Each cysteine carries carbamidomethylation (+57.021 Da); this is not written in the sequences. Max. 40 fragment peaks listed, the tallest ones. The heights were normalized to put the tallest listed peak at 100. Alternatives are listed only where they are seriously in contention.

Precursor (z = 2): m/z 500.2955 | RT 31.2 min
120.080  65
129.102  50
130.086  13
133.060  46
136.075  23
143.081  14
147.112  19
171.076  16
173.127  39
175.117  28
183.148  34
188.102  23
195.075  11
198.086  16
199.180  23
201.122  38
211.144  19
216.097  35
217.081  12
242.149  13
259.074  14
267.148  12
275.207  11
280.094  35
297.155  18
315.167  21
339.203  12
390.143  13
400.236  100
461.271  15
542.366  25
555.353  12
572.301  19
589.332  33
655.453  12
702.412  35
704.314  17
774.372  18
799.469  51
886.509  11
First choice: LSPLQLNSK
Posterior probability: 99%
Lower-ranked matches: n/a
Modified residues: none
Mass error: +0.4 ppm
Bonds covered: 6 of 8
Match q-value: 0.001
Species: Caenorhabditis elegans
Peak identities:
  129.102 y1-H2O
  130.086 y1-NH3
  147.112 y1
  173.127 a2
  201.122 b2
  297.155 internal LNS-H2O
  315.167 internal LNS
  339.203 internal PLQ
  400.236 y7(2+)
  461.271 y4
  572.301 y5-NH3
  589.332 y5
  702.412 y6
  799.469 y7
  886.509 y8

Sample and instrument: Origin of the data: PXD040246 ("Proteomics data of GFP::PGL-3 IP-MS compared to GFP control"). Species: Caenorhabditis elegans. Sample conditions: material: embryos; treatment: heat stress (26 °C); extract: GFP-Trap immunoprecipitation. Proteins were proteolysed with trypsin. Tandem mass spectra were obtained on Orbitrap Exploris 480 by means of HCD fragmentation.